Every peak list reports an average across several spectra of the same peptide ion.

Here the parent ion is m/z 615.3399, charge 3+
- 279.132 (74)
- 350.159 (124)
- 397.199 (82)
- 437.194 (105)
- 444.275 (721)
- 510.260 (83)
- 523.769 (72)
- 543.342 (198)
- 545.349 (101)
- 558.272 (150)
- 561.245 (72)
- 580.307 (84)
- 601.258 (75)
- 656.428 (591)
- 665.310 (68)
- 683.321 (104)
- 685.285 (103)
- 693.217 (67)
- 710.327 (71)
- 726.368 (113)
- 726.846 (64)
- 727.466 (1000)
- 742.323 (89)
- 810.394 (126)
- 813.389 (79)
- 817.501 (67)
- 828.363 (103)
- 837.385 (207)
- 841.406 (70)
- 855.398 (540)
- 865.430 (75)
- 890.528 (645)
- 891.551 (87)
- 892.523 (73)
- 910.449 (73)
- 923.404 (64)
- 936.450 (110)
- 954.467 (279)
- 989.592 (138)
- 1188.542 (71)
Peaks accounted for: y4+ at 444.275, y5+ at 543.342, y6+ at 656.428, y7+ at 727.466, y8+ at 890.528, y9+ at 989.592, b4+ at 397.199, b7+ at 726.368, b8+ at 855.398, b9+ at 954.467, b11+ at 1188.542, b8-H2O+ at 837.385, b9-H2O+ at 936.450
Candidate: IGPETVEEVYALVPSLK
How sure: 99%
Modifications: none; Formula: C85H138N18O27; Calculated mass: 1842.9979 Da; Intensity explained: 67%; Backbone bonds with an ion: 8 of 16; Order not fixed by the main ion series: I1-E4, T5-E7, P14-K17

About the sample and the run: Sample source (organism): Zea mays. For these spectra the fragmentation method was CID.